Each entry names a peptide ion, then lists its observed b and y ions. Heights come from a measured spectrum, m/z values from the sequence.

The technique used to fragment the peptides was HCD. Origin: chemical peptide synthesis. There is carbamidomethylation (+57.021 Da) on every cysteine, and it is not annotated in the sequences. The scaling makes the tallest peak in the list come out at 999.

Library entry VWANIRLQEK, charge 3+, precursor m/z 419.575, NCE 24
- 147.113 : 39 "y1"
- 259.153 : 1 "y4++"
- 276.155 : 17 "y2"
- 286.155 : 61 "b2"
- 337.203 : 1 "y5++"
- 357.192 : 2 "b3"
- 393.745 : 5 "y6++"
- 404.214 : 4 "y3"
- 450.767 : 51 "y7++"
- 486.285 : 934 "y8++"
- 491.285 : 2 "b8++"
- 517.298 : 8 "y4"
- 555.806 : 2 "b9++"
- 579.325 : 999 "y9++"
- 584.319 : 5 "b5"
- 673.399 : 10 "y5"
- 786.483 : 8 "y6"
- 900.526 : 21 "y7"
- 971.563 : 15 "y8"

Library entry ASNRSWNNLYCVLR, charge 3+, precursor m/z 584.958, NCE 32
- 159.076 : 27 "b2"
- 175.119 : 117 "y1"
- 274.155 : 18 "y4++"
- 288.203 : 67 "y2"
- 355.686 : 38 "y5++"
- 387.271 : 117 "y3"
- 408.691 : 23 "b7++"
- 429.220 : 40 "b4"
- 465.712 : 107 "b8++"
- 516.253 : 35 "b5"
- 522.255 : 53 "b9++"
- 547.302 : 618 "y4"
- 702.332 : 71 "b6"
- 710.365 : 999 "y5"
- 740.878 : 6 "y11++"
- 789.878 : 24 "b13++"
- 797.899 : 74 "y12++"
- 816.375 : 147 "b7"
- 823.449 : 138 "y6"
- 841.415 : 66 "y13++"
- 930.418 : 288 "b8"
- 937.492 : 67 "y7"
- 1043.502 : 69 "b9"
- 1051.535 : 20 "y8"

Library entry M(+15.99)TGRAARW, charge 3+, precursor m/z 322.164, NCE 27
- 205.097 : 76 "y1"
- 330.190 : 31 "y5++"
- 358.701 : 999 "y6++"
- 361.198 : 61 "y2"
- 409.225 : 209 "y7++"
- 432.235 : 59 "y3"
- 503.272 : 87 "y4"

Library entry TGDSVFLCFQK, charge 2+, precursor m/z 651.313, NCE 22
- 147.113 : 117 "y1"
- 159.076 : 117 "b2"
- 274.103 : 270 "b3"
- 275.171 : 59 "y2"
- 361.135 : 163 "b4"
- 421.715 : 6 "y6++"
- 422.240 : 108 "y3"
- 460.204 : 245 "b5"
- 471.249 : 6 "y7++"
- 514.765 : 7 "y8++"
- 572.279 : 28 "y9++"
- 582.270 : 354 "y4"
- 600.790 : 21 "y10++"
- 607.272 : 86 "b6"
- 695.354 : 331 "y5"
- 720.356 : 71 "b7"
- 842.423 : 999 "y6"
- 880.387 : 23 "b8"
- 941.491 : 160 "y7"
- 1027.455 : 15 "b9"
- 1028.523 : 158 "y8"
- 1143.550 : 83 "y9"
- 1155.514 : 39 "b10"
- 1200.572 : 25 "y10"

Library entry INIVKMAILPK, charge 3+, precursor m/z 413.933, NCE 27
- 147.113 : 99 "y1"
- 179.128 : 5 "y3++"
- 228.134 : 626 "b2"
- 235.670 : 13 "y4++"
- 244.166 : 999 "y2"
- 271.189 : 4 "y5++"
- 336.709 : 14 "y6++"
- 341.218 : 97 "b3"
- 357.250 : 254 "y3"
- 385.733 : 13 "b7++"
- 400.757 : 281 "y7++"
- 440.287 : 35 "b4"
- 442.275 : 11 "b8++"
- 450.291 : 271 "y8++"
- 470.334 : 121 "y4"
- 506.833 : 353 "y9++"
- 541.371 : 223 "y5"
- 563.854 : 875 "y10++"
- 672.411 : 387 "y6"
- 699.422 : 24 "b6"
- 770.459 : 120 "b7"
- 800.506 : 350 "y7"
- 883.543 : 107 "b8"
- 899.575 : 251 "y8"

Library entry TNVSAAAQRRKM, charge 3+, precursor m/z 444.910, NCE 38
- 150.058 : 44 "y1"
- 216.098 : 483 "b2"
- 278.153 : 35 "y2"
- 315.166 : 22 "b3"
- 359.711 : 8 "y5++"
- 395.229 : 47 "y6++"
- 430.748 : 125 "y7++"
- 434.254 : 42 "y3"
- 466.266 : 405 "y8++"
- 509.782 : 999 "y9++"
- 559.317 : 650 "y10++"
- 590.356 : 6 "y4"
- 592.336 : 26 "b11++"
- 616.338 : 230 "y11++"
- 718.414 : 6 "y5"
- 789.451 : 7 "y6"
- 931.525 : 6 "y8"
- 1018.557 : 12 "y9"

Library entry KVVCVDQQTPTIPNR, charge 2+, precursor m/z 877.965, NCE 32
- 327.239 : 242 "b3"
- 386.215 : 999 "y3"
- 586.338 : 168 "b5"
- 697.399 : 504 "y6"
- 798.447 : 167 "y7"
- 926.505 : 218 "y8"
- 1054.564 : 402 "y9"
- 1058.530 : 149 "b9"
- 1169.591 : 321 "y10"
- 1268.659 : 183 "y11"
- 1369.714 : 248 "b12"
- 1428.690 : 441 "y12"
- 1527.758 : 394 "y13"